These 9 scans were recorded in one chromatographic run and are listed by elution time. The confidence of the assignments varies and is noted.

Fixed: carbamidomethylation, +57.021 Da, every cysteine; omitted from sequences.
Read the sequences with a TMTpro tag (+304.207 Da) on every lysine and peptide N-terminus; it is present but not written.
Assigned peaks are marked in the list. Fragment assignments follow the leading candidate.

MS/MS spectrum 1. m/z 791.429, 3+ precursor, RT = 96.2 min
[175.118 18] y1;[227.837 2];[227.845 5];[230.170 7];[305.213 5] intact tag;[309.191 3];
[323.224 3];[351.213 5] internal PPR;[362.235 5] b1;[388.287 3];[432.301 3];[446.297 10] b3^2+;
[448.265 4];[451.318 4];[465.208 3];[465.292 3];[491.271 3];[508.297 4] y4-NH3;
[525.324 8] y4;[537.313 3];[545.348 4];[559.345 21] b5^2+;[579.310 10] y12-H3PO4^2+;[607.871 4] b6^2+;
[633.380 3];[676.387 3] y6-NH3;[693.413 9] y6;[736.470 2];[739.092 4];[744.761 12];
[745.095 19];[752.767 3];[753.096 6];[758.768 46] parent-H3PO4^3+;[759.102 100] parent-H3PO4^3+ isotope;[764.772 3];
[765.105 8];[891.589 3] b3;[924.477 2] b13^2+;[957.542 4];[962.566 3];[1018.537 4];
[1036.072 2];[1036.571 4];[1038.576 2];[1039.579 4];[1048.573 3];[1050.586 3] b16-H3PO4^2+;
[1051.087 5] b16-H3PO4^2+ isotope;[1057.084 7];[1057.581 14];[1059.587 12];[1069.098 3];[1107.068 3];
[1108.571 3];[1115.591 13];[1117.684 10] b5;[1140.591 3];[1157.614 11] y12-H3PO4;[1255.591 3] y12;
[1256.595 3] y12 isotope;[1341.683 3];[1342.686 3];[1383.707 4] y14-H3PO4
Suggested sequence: GPKPEPPGSGS(+79.97)PAPPRR
Confidence: likely
Other possibilities: GPKPEPPGS(+79.97)GSPAPPRR [long shot]
Precursor neutral mass: 2371.265 Da

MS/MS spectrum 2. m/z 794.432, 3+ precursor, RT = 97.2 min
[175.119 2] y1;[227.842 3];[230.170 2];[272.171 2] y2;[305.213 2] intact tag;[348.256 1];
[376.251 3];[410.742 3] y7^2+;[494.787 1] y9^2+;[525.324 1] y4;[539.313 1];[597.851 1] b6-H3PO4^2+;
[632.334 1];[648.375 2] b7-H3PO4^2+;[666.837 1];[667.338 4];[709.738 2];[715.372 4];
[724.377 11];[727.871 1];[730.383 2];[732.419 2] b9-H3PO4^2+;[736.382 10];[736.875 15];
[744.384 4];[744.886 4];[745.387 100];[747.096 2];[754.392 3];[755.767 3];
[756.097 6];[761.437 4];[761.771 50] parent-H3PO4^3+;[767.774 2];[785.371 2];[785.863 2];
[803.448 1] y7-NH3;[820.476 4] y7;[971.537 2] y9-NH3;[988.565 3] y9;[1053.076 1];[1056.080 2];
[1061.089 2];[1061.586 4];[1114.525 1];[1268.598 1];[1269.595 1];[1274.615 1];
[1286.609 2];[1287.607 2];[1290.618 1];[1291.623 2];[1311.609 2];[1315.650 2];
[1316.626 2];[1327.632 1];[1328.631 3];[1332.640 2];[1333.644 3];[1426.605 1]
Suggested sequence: KAS(+79.97)ESTTPAPPTPRPR
Confidence: toss-up
Other possibilities: KASES(+79.97)TTPAPPTPRPR [long shot]; KASESTT(+79.97)PAPPTPRPR [long shot]; KASEST(+79.97)TPAPPTPRPR [long shot]
Precursor neutral mass: 2380.274 Da

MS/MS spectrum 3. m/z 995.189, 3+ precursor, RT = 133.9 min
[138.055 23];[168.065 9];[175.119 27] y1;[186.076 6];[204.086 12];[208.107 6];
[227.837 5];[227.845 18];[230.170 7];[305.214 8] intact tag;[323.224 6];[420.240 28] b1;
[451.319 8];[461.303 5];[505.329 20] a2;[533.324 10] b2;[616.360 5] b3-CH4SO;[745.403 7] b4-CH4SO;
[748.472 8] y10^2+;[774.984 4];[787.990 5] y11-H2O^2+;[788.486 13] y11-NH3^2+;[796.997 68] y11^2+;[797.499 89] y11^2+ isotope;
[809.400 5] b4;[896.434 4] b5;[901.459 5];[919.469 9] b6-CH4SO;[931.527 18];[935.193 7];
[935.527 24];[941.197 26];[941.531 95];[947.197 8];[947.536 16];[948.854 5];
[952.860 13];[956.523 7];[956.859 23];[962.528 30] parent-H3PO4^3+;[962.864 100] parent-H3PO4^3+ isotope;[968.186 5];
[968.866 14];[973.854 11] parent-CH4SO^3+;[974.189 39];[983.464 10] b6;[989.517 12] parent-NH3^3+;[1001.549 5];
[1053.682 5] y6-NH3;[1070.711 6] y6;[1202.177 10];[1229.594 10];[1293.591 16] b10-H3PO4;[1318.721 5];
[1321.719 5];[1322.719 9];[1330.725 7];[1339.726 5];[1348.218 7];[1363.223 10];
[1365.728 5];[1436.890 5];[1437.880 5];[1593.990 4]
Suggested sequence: DIM(+15.99)ESSPGSS(+79.97)PPNLTPKPLRR
Confidence: likely
Other possibilities: DIM(+15.99)ESSPGS(+79.97)SPPNLTPKPLRR [long shot]
Precursor neutral mass: 2982.545 Da

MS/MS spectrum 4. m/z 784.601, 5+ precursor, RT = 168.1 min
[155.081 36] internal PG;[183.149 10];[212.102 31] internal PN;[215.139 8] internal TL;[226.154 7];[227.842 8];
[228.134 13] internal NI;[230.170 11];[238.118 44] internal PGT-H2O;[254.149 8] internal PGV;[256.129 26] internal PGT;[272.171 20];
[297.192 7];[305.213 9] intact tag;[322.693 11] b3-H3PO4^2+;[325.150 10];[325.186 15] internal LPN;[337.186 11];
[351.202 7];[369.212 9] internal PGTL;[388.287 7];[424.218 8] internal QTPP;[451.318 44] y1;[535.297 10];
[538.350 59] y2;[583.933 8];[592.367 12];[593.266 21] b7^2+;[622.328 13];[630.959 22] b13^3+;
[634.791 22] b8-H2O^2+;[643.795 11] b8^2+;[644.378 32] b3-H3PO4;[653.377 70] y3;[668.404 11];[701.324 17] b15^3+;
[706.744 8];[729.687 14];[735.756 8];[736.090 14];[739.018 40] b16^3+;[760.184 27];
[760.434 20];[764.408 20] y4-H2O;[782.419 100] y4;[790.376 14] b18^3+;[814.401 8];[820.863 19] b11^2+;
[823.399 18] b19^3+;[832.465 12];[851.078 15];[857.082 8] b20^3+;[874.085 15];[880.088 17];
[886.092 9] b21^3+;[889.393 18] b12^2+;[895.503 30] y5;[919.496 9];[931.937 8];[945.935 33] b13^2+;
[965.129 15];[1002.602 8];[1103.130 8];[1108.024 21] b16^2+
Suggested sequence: RNS(+79.97)PM(+15.99)AQTPPCHLPNIPGVTSPGTLIEDSK
Confidence: very likely
Other possibilities: none close
Chemical formula: C153[13C]14H275N42[15N]4O55PS2; Share of listed intensity explained: 70%; Bond coverage: 16 of 29; Precursor neutral mass: 3917.969 Da

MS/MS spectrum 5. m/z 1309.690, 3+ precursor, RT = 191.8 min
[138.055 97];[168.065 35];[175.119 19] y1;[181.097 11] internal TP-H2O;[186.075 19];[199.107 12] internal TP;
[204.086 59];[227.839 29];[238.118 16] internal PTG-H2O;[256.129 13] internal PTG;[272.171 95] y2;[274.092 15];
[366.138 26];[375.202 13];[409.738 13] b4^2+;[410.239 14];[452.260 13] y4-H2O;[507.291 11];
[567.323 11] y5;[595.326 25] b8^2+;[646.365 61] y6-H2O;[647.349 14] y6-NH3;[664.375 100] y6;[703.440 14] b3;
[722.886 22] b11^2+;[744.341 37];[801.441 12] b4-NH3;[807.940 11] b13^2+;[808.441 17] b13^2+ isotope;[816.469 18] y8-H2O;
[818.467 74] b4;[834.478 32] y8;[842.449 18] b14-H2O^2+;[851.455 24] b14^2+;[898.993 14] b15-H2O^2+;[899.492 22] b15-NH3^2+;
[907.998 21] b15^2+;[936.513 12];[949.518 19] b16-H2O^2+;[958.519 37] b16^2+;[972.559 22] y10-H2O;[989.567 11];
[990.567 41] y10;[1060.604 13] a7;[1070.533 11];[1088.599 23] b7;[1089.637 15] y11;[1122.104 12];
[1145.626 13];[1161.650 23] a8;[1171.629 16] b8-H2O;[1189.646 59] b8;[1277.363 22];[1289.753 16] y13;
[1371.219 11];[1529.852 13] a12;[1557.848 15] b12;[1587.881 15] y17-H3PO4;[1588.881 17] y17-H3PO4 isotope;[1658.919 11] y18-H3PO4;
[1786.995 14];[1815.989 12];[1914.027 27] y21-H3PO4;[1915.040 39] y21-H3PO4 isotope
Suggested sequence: RLEDQAATPTGLGSLTPSAAGS(+79.97)TASLVGVGLPPPTPR
Confidence: toss-up
Other possibilities: RLEDQAATPTGLGSLTPSAAGST(+79.97)ASLVGVGLPPPTPR [toss-up]; RLEDQAATPTGLGSLTPSAAGSTAS(+79.97)LVGVGLPPPTPR [long shot]
Precursor neutral mass: 3926.048 Da

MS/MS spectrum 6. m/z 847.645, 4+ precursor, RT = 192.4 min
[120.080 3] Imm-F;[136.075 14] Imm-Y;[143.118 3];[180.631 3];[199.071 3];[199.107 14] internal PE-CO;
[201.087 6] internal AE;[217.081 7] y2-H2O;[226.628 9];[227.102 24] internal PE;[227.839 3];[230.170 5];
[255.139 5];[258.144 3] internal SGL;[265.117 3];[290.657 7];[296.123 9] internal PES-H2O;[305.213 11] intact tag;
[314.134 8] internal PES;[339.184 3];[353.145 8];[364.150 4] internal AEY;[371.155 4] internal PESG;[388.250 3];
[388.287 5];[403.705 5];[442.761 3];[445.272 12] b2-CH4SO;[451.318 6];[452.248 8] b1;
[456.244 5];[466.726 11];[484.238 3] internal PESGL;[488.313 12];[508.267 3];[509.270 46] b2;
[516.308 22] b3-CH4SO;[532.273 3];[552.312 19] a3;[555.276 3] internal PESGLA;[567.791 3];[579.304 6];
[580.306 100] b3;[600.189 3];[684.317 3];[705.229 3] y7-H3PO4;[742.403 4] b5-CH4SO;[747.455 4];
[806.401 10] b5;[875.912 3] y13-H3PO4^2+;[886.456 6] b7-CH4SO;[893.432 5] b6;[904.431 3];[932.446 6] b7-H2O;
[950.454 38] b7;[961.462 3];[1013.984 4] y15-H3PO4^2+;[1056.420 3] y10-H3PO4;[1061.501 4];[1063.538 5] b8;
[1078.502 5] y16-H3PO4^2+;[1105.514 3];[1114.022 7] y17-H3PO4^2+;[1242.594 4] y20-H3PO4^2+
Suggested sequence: M(+15.99)GAPESGLAEYLFDKHTLGDS(+79.97)DNES
Confidence: toss-up
Other possibilities: M(+15.99)GAPESGLAEYLFDKHTLGDSDNES(+79.97) [toss-up]; M(+15.99)GAPESGLAEYLFDKHT(+79.97)LGDSDNES [long shot]
Precursor neutral mass: 3386.551 Da

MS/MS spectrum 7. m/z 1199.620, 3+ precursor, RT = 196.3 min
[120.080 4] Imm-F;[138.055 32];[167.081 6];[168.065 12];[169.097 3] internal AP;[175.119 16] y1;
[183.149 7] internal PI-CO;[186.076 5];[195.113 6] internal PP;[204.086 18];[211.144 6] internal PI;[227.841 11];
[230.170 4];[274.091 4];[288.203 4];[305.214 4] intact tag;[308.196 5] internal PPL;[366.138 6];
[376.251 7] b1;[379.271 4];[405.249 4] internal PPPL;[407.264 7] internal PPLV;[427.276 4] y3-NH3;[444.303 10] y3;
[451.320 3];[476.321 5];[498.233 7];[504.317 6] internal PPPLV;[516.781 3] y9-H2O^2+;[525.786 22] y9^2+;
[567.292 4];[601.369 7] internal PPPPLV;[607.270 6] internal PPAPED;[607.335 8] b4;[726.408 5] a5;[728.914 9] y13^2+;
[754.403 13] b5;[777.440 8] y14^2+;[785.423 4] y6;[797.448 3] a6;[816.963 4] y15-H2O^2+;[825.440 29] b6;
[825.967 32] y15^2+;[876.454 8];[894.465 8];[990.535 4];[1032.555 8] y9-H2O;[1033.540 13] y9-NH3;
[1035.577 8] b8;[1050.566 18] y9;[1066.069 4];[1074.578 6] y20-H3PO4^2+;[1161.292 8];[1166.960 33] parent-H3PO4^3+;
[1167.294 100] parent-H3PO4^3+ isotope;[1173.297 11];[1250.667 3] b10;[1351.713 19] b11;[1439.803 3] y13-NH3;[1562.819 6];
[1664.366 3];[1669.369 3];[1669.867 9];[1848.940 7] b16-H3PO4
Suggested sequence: ASGSFAPISQTPPSFS(+79.97)PPPPLVPPAPEDLRR
Confidence: likely
Other possibilities: ASGSFAPISQTPPS(+79.97)FSPPPPLVPPAPEDLRR [long shot]
Precursor neutral mass: 3595.838 Da

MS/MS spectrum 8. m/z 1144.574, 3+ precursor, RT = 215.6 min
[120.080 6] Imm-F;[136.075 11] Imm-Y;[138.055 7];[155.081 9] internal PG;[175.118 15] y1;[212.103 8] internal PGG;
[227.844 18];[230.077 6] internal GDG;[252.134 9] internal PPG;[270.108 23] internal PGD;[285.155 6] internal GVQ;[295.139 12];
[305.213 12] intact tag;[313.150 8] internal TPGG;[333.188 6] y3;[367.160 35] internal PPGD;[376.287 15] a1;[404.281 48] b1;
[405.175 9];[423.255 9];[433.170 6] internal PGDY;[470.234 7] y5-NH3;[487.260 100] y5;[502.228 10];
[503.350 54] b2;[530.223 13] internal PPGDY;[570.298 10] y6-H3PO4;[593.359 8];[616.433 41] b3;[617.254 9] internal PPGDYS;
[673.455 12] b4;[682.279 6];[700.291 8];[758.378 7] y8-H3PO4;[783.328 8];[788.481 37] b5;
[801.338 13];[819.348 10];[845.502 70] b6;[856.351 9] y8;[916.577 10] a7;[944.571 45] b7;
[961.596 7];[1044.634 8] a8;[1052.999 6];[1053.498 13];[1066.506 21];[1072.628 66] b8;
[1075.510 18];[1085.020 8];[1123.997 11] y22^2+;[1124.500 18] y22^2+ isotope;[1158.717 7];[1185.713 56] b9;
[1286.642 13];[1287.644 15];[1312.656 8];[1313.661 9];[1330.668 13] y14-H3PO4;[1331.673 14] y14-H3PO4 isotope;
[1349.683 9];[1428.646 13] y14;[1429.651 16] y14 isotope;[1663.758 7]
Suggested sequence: VVLGDGVQLPPGDYSTTPGGTLFSTT(+79.97)PGGTR
Confidence: very likely
Other possibilities: VVLGDGVQLPPGDYSTTPGGTLFS(+79.97)TTPGGTR [long shot]
Chemical formula: C142[13C]7H237N36[15N]2O52P; Share of listed intensity explained: 77%; Bond coverage: 14 of 30; Precursor neutral mass: 3430.700 Da

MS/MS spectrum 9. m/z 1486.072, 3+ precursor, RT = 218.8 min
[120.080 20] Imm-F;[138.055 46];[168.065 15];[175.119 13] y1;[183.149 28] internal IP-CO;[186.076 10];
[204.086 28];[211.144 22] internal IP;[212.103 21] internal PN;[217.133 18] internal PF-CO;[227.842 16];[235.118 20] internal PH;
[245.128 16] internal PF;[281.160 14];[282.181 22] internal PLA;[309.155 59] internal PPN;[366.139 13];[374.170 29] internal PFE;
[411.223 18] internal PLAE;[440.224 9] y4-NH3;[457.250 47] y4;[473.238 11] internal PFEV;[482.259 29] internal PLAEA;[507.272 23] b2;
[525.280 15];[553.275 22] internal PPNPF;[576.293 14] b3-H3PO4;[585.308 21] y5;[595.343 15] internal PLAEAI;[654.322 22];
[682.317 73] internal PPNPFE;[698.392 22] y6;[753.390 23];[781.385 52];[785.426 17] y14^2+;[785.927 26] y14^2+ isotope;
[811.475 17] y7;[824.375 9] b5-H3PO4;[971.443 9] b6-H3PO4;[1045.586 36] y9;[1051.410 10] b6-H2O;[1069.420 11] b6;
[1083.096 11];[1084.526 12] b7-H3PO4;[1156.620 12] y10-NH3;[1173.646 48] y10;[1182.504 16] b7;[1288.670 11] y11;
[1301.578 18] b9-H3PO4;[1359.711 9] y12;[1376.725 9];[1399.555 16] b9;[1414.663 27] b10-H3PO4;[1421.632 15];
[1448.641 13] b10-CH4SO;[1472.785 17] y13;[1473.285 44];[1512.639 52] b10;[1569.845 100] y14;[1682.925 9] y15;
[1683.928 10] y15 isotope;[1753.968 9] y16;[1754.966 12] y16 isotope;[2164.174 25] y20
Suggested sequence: SDS(+79.97)M(+15.99)TFLGCIPPNPFEVPLAEAIPLADQPHLLQPNAR
Confidence: very likely
Other possibilities: none close
Chemical formula: C190[13C]7H309N48[15N]2O61PS2; Share of listed intensity explained: 77%; Bond coverage: 19 of 36; Precursor neutral mass: 4455.194 Da

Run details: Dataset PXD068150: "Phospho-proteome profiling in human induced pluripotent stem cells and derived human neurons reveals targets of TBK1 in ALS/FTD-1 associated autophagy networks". organism=Homo sapiens. Conditions of this sample: method: TMTpro 18-plex, Orbitrap HCD MS2. For digestion, trypsin was used. Fragmentation: HCD.